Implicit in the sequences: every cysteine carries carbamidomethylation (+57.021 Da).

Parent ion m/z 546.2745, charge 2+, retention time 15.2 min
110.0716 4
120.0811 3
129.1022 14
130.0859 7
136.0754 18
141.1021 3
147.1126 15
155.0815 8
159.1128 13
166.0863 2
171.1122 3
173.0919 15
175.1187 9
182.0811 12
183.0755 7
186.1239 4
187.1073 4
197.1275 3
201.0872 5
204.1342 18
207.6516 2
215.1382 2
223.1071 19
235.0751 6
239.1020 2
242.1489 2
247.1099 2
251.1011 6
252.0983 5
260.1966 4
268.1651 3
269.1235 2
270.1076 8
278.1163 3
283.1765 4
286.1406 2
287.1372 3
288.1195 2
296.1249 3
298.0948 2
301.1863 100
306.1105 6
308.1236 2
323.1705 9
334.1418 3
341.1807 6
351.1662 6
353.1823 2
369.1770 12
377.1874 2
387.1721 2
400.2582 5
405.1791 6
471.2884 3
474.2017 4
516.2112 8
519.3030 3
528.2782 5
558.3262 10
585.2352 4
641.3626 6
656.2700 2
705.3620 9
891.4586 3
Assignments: 147.1126 y1, 204.1342 y2, 301.1863 y3, 400.2582 y4, 471.2884 y5, 558.3262 y6, 705.3620 y7, 353.1823 y7++, 891.4586 y9, 201.0872 b2, 288.1195 b3, 129.1022 y1-H2O, 130.0859 y1-NH3, 186.1239 y2-H2O, 187.1073 y2-NH3, 283.1765 y3-H2O, 641.3626 y7-CH4SO, 183.0755 b2-H2O, 270.1076 b3-H2O, 369.1770 b4-H2O, 516.2112 b5-H2O, 173.0919 a2, 155.0815 PG internal, 171.1122 AV internal, 197.1275 VP internal, 235.0751 M(+15.99)S internal, 247.1099 VM(+15.99) internal, 268.1651 AVP internal, 306.1105 M(+15.99)SA internal, 334.1418 SVM(+15.99) internal, 405.1791 ASVM(+15.99) internal
Match: EASVM(+15.99)SAVPGK
Est. probability: 99%
Could also be: none close
Mods: oxidation on M5
Formula: C45H78N12O17S
Precursor error: +1.5 ppm
Backbone bonds with an ion: 9 of 10
Observed mass: 1090.534 Da

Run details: Enzymatic digestion was performed using trypsin. The measurements used Q Exactive as the mass spectrometer and HCD for fragmentation.